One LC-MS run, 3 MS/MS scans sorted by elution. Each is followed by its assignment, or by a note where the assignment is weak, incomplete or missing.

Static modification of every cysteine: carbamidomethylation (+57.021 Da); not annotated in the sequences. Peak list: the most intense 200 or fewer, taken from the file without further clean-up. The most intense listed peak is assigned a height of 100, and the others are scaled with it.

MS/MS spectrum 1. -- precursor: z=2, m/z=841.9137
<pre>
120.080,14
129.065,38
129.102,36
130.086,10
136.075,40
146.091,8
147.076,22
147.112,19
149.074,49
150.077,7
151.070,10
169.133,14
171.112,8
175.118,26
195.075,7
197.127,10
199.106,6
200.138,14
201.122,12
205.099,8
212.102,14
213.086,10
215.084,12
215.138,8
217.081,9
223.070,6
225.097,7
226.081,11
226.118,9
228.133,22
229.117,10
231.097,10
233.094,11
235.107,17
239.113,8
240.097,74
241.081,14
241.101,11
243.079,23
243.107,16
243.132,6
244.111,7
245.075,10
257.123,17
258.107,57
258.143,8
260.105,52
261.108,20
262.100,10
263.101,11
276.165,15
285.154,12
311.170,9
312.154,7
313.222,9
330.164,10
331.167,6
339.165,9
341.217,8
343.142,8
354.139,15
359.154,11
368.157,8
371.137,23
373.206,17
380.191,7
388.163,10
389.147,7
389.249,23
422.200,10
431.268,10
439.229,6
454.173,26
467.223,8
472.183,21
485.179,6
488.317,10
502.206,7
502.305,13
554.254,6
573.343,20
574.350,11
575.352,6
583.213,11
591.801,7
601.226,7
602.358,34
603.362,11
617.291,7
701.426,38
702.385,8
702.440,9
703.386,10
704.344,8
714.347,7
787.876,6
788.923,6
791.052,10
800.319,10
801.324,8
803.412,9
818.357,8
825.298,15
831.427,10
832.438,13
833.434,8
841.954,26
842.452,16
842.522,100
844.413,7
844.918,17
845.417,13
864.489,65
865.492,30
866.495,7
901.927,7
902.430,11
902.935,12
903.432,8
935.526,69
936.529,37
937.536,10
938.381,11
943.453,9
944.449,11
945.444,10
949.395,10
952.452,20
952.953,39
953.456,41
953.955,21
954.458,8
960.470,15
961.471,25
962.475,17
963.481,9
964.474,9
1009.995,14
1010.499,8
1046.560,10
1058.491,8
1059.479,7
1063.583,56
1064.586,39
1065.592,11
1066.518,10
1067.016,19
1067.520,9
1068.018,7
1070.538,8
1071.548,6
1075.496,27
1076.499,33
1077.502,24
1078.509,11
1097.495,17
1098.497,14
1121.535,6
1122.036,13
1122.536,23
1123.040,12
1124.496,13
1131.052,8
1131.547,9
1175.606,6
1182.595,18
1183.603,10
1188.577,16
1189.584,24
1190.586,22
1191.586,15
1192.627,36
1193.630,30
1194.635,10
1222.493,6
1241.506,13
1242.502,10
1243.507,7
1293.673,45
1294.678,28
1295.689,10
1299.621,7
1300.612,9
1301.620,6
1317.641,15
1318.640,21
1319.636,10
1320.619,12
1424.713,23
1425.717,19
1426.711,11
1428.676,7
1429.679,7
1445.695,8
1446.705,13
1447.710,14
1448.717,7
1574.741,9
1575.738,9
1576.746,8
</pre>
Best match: no reliable match

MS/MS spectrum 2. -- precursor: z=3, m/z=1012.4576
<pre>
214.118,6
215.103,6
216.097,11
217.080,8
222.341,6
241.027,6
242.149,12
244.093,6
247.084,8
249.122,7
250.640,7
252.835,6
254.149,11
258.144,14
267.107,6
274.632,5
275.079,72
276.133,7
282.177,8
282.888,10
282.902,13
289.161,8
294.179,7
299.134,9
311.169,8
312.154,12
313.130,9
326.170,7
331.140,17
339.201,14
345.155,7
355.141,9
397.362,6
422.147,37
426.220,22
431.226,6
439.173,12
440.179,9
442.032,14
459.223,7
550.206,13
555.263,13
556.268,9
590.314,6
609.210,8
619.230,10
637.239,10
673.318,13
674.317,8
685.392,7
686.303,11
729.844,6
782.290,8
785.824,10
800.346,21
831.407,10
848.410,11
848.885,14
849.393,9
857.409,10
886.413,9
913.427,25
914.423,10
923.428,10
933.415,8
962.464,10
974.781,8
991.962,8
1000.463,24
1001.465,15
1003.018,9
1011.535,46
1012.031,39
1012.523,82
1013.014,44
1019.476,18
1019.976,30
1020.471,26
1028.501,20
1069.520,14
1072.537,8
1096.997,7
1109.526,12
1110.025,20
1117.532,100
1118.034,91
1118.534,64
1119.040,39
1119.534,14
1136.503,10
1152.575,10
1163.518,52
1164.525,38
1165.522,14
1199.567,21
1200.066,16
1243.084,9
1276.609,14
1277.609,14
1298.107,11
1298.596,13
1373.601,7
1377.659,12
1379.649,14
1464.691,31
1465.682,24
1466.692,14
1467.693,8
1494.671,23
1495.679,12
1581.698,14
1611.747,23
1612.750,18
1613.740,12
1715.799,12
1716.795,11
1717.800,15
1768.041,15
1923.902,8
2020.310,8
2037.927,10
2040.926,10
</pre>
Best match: no confident match

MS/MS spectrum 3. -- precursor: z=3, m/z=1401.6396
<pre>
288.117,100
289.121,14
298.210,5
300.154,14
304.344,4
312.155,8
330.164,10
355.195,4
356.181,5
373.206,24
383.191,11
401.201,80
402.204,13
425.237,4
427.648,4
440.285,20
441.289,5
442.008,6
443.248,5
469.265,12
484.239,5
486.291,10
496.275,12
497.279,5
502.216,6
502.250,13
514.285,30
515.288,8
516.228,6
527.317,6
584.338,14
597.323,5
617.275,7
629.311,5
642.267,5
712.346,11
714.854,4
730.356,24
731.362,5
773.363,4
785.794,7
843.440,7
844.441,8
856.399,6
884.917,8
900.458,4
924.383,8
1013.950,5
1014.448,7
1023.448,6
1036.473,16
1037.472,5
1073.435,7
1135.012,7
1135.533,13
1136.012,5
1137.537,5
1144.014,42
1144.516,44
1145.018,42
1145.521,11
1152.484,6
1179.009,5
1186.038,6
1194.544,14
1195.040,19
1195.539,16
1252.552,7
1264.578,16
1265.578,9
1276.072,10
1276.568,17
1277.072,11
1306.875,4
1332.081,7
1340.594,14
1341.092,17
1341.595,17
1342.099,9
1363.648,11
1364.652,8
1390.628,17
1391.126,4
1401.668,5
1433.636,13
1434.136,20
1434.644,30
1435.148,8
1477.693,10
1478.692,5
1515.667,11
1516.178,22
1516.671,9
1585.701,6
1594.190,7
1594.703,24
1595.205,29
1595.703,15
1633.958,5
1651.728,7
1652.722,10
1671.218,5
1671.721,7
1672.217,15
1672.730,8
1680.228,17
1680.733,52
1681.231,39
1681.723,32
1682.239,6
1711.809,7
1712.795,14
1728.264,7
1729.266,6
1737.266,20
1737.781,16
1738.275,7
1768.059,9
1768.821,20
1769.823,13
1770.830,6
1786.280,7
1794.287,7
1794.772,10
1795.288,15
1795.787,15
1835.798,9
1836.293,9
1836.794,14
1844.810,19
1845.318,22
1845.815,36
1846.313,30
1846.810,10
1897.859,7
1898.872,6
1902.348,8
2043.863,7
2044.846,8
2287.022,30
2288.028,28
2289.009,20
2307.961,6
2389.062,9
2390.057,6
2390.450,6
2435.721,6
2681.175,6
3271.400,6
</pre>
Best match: unassigned

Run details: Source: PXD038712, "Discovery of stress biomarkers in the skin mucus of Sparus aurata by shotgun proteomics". The biological source of the sample is Sparus aurata. The protease here was trypsin. Mass spectrometer used: Q Exactive.